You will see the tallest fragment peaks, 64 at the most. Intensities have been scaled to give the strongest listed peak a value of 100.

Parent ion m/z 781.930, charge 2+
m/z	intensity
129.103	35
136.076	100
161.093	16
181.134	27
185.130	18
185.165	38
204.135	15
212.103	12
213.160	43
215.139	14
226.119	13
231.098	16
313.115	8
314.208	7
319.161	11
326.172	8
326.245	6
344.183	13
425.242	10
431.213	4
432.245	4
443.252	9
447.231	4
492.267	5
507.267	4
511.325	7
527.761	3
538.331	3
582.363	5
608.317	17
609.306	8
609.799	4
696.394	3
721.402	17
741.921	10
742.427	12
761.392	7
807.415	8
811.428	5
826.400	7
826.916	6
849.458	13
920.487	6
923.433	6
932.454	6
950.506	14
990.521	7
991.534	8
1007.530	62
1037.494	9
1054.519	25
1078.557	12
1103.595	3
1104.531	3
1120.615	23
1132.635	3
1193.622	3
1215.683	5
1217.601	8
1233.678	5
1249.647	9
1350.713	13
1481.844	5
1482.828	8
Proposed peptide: VLTELGTQITNAFR
P(correct): 99%
Mods: none
Elemental formula: C69H115N19O22
Monoisotopic mass: 1561.8464 Da
Matched intensity: 38%
Precursor neutral mass: 1561.845 Da
Order taken from the database: V1-L2, N11-R14
Ion assignments: 185.165 = a2+, 213.160 = b2+, 314.208 = b3+, 326.172 = internal LTE-H2O, 344.183 = internal LTE, 425.242 = b4-H2O+, 443.252 = b4+, 507.267 = y4+, 538.331 = b5-H2O+, 608.317 = y5+, 696.394 = b7-H2O+, 721.402 = y6+, 849.458 = y7+, 950.506 = y8+, 1007.530 = y9+, 1103.595 = y10-NH3+, 1120.615 = y10+, 1249.647 = y11+, 1350.713 = y12+

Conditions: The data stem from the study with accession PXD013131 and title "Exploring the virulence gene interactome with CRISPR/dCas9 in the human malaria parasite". Organism(s): Plasmodium falciparum 3D7. Sample conditions: strain: 3D7. Digestion: trypsin. The peptide ions were fragmented by HCD; the mass spectrometer was Q Exactive HF-X.